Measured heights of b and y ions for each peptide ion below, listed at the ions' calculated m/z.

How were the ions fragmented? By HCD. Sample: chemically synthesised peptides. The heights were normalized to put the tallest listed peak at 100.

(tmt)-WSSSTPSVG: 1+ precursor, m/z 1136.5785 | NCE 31
359.19   18% "y4"
416.25   35% "b1"
503.28   28% "b2"
590.31   27% "b3"
677.35   56% "b4"
778.39   100% "b5"
962.48   22% "b7"
1061.55   17% "b8"

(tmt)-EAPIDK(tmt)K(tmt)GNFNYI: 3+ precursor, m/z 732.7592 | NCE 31
295.17   4% "y2"
359.21   19% "b1"
430.25   17% "b2"
556.84   4% "b6²⁺"
640.39   2% "b4"
721.43   100% "y8²⁺"
735.47   7% "b7²⁺"
755.41   49% "b5"
778.95   4% "y9²⁺"
821.00   3% "b9²⁺"
884.01   13% "y11²⁺"
894.53   2% "b10²⁺"
919.53   10% "y12²⁺"
951.56   6% "b11²⁺"

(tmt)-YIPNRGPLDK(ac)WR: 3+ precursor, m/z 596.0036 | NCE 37
175.12   51% "y1"
361.20   7% "y2"
393.23   49% "b1"
428.74   13% "y6²⁺"
437.26   23% "b5²⁺"
457.25   7% "y7²⁺"
465.77   6% "b6²⁺"
506.32   77% "b2"
531.30   81% "y3"
535.30   4% "y8²⁺"
570.84   6% "b8²⁺"
628.35   100% "b9²⁺"
640.85   13% "y10²⁺"
646.33   23% "y4"
697.39   11% "y11²⁺"
713.41   20% "b10²⁺"
717.41   11% "b4"
759.41   13% "y5"
806.45   13% "b11²⁺"
856.47   23% "y6"
913.49   44% "y7"

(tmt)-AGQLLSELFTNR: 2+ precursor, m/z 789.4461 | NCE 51
175.12   42% "y1"
289.16   9% "y2"
301.21   31% "b1"
358.23   35% "b2"
390.21   6% "y3"
486.29   100% "b3"
537.28   4% "y4"
599.37   51% "b4"
650.36   5% "y5"
712.46   16% "b5"
799.49   10% "b6"
866.44   1% "y7"
928.53   6% "b7"

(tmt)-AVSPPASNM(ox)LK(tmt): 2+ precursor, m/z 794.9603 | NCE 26
301.21   36% "b1"
376.28   22% "y1"
400.28   67% "b2"
487.31   100% "b3"
489.36   7% "y2"
503.28   3% "y7²⁺"
551.81   46% "y8²⁺"
584.36   2% "b4"
595.33   7% "y9²⁺"
636.40   3% "y3"
750.44   4% "y4"
752.45   6% "b6"
837.47   6% "y5"
839.48   4% "b7"
908.51   2% "y6"
953.53   4% "b8"
1005.56   13% "y7"
1102.61   60% "y8"
1189.64   35% "y9"
1213.64   8% "b10"
1288.71   13% "y10"

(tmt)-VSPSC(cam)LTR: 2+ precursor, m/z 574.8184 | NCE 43
175.12   100% "y1"
276.17   9% "y2"
329.24   47% "b1"
389.25   7% "y3"
416.27   52% "b2"
549.28   5% "y4"
600.36   31% "b4"
636.31   3% "y5"
733.37   27% "y6"
760.39   34% "b5"
820.40   32% "y7"
873.47   5% "b6"

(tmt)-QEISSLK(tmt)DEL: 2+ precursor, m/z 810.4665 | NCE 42
358.23   61% "b1"
487.27   100% "b2"
600.36   34% "b3"
622.88   6% "b7²⁺"
680.40   24% "b8²⁺"
687.39   25% "b4"
733.43   20% "y4"
744.92   6% "b9²⁺"
774.42   26% "b5"
846.51   8% "y5"
887.50   13% "b6"
933.55   9% "y6"
1020.58   18% "y7"
1133.66   8% "y8"
1262.70   7% "y9"

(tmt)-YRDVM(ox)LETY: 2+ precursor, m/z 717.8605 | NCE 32
182.08   57% "y1"
283.13   69% "y2"
382.22   10% "b4²⁺"
393.23   7% "b1"
412.17   4% "y3"
455.74   22% "b5²⁺"
512.28   12% "b6²⁺"
549.33   6% "b2"
576.80   100% "b7²⁺"
627.32   35% "b8²⁺"
664.36   67% "b3"
763.43   11% "b4"
910.47   11% "b5"
1023.55   4% "b6"
1152.59   22% "b7"
1253.64   4% "b8"

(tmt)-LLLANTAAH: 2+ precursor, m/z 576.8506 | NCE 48
156.08   100% "y1"
227.11   15% "y2"
298.15   2% "y3"
343.25   58% "b1"
456.34   79% "b2"
569.42   61% "b3"
640.46   38% "b4"
754.50   22% "b5"
855.55   3% "b6"

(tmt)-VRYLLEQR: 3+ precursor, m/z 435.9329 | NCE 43
175.12   78% "y1"
243.17   59% "b2²⁺"
303.18   100% "y2"
324.71   20% "b3²⁺"
329.24   34% "b1"
381.25   34% "b4²⁺"
432.22   36% "y3"
437.79   18% "b5²⁺"
485.34   3% "b2"
489.28   2% "y7²⁺"
502.31   14% "b6²⁺"
545.30   43% "y4"
566.34   5% "b7²⁺"
648.40   3% "b3"
658.39   16% "y5"
761.49   4% "b4"
821.45   12% "y6"
874.57   2% "b5"

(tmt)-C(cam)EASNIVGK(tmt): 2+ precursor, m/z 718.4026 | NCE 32
376.28   67% "y1"
390.20   38% "b1"
433.30   100% "y2"
519.24   68% "b2"
532.37   88% "y3"
590.28   36% "b3"
677.31   27% "b4"
759.49   20% "y5"
791.36   48% "b5"
846.52   44% "y6"
904.44   66% "b6"
917.56   62% "y7"
1003.51   63% "b7"
1046.60   39% "y8"

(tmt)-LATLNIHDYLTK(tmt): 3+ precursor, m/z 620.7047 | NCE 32
343.25   10% "b1"
376.28   21% "y1"
414.29   4% "b2"
477.32   53% "y2"
496.81   29% "b7²⁺"
503.28   36% "y6²⁺"
515.34   10% "b3"
554.32   100% "b8²⁺"
559.82   4% "y7²⁺"
590.41   37% "y3"
628.42   10% "b4"
635.85   35% "b9²⁺"
692.40   15% "b10²⁺"
742.47   67% "b5"
742.92   3% "b11²⁺"
753.47   53% "y4"
759.43   5% "y11²⁺"
855.55   58% "b6"
868.50   68% "y5"
1005.56   16% "y6"

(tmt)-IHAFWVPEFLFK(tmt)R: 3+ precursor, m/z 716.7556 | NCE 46
175.12   39% "y1"
240.66   36% "b2²⁺"
276.18   27% "b3²⁺"
343.25   100% "b1"
349.71   8% "b4²⁺"
442.75   3% "b5²⁺"
470.30   10% "y5²⁺"
480.31   80% "b2"
492.29   4% "b6²⁺"
532.38   4% "y2"
551.35   75% "b3"
583.35   13% "y7²⁺"
632.88   4% "y8²⁺"
679.45   4% "y3"
698.42   48% "b4"
792.53   3% "y4"
884.50   9% "b5"
939.60   8% "y5"
983.57   4% "b6"
1068.64   3% "y6"
1165.69   31% "y7"
1264.76   4% "y8"
1450.84   4% "y9"